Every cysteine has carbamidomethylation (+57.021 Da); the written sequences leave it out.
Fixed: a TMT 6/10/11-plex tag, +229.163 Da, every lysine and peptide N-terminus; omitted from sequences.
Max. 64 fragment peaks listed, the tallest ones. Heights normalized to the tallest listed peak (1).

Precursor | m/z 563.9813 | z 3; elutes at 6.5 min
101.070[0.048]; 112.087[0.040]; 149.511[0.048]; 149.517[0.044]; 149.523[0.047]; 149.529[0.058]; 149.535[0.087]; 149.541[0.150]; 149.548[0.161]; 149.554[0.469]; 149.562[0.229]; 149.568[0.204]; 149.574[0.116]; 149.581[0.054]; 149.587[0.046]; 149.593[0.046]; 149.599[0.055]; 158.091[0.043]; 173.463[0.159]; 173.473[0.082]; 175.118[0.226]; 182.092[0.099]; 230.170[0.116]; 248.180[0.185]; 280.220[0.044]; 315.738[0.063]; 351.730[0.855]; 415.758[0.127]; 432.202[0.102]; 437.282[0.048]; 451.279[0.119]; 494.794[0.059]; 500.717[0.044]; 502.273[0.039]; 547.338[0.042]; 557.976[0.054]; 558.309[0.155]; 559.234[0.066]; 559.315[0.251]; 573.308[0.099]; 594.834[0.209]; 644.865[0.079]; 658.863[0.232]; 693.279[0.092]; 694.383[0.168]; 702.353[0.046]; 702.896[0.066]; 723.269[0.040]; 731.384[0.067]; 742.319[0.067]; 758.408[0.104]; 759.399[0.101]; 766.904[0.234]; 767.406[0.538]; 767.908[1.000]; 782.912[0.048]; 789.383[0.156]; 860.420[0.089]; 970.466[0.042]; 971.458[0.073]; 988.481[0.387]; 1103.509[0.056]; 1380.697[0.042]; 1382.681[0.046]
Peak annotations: imm(Q) at 101.070, imm(R-NH3) at 112.087, y1-NH3 at 158.091, y1 at 175.118, whole tag at 230.170, b2++ at 351.730, b3++ at 415.758, b4++ at 451.279, b5++ at 494.794, y4 at 502.273, precursor-H2O+++ at 557.976, precursor-NH3+++ at 558.309, b6++ at 559.315, y5 at 573.308, b7++ at 594.834, b8++ at 658.863, b9++ at 694.383, y6 at 702.353, b10++ at 758.408, y7 at 789.383, y8 at 860.420, y9-H2O at 970.466, y9-NH3 at 971.458, y9 at 988.481, y10 at 1103.509
Hits:
1. KDQASEAQAQR, high, 99%
Mods: only the fixed ones
Chemical formula: C64[13C]8H122N20[15N]2O24
Monoisotopic mass: 1688.9211 Da
Precursor error: +0.5 ppm
Cleavages seen: 10 of 10
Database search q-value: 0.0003
Measured neutral mass: 1688.922 Da
Order taken from the database: none

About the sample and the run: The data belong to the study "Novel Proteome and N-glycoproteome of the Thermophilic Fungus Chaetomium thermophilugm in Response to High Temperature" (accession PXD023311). The sample derives from Thermochaetoides thermophila. Digest: trypsin. The fragmentation method was HCD, and the measurements were made on Q Exactive Plus.